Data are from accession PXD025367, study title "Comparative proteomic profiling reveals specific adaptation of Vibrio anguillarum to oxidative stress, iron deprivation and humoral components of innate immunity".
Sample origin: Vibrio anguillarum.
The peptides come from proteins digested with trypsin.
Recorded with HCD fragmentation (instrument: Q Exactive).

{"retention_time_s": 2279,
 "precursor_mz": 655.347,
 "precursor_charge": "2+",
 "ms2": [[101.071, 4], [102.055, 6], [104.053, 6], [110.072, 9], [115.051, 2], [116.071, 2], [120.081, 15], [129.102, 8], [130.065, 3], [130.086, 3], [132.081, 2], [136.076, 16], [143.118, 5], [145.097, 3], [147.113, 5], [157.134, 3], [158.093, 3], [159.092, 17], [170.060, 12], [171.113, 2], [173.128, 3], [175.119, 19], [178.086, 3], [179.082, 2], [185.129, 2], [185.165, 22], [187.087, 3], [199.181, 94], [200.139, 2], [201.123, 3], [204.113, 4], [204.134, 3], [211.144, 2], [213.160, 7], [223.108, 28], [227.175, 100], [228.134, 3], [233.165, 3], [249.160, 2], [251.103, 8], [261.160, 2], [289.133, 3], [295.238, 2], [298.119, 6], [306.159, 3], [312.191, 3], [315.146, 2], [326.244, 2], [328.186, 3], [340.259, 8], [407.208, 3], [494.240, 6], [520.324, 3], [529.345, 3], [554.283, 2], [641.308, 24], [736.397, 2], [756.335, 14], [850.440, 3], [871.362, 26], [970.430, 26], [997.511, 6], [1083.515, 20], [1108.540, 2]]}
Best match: ILIVDDFSTMR 0.99
Monoisotopic mass: 1308.6748 Da | Explained intensity: 66% | Backbone bonds with an ion: 9 of 10 | From protein: Chemotaxis protein CheY-3 (cheY, A0A191W575) | Order not fixed by the main ion series: none
Assignments:
- imm M, 104.053
- imm F, 120.081
- y1-17, 158.093
- y1, 175.119
- internal IV-28, 185.165
- a2, 199.181
- internal IV, 213.160
- b2, 227.175
- y2-17, 289.133
- y2, 306.159
- internal LIV, 326.244
- internal IVD, 328.186
- b3, 340.259
- y3, 407.208
- y4, 494.240
- y5, 641.308
- y6, 756.335
- y7, 871.362
- y8, 970.430
- y9, 1083.515
Looks chimeric with: WQFNTDVVFR (2+, m/z 656.33): b2 315.146, y4 520.324, y6 736.397, y7 850.440, y8 997.511